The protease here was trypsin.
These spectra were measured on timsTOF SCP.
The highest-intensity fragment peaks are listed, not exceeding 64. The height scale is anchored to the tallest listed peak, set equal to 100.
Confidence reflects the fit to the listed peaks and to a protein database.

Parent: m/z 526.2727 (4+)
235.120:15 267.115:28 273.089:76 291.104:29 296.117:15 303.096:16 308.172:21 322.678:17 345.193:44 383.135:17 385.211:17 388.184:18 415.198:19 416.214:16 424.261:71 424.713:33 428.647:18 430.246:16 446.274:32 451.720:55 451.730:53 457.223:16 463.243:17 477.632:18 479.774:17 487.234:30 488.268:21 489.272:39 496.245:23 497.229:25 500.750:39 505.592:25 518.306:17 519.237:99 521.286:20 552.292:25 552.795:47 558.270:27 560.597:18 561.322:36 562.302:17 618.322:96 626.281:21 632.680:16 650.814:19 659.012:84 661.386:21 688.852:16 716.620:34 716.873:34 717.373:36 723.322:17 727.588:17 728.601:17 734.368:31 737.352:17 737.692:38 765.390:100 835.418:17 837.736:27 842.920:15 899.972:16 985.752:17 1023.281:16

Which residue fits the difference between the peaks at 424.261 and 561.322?
The difference is 137.061, which corresponds to histidine (H), residue mass 137.059.

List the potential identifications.
* RPVAHQIWDPHFGDALSR 99%

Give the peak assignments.
m/z 308.172: internal-VAH
m/z 345.193: b6²⁺
m/z 415.198: internal-IWD
m/z 424.261: b4
m/z 446.274: y4
m/z 451.730: y8²⁺
m/z 552.292: b9²⁺
m/z 561.322: b5
m/z 618.322: y6
m/z 650.814: y11²⁺
m/z 734.368: b12-NH3²⁺
m/z 765.390: y7

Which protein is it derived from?
photosystem I (psaB, D9IXI4), residues 397 to 414.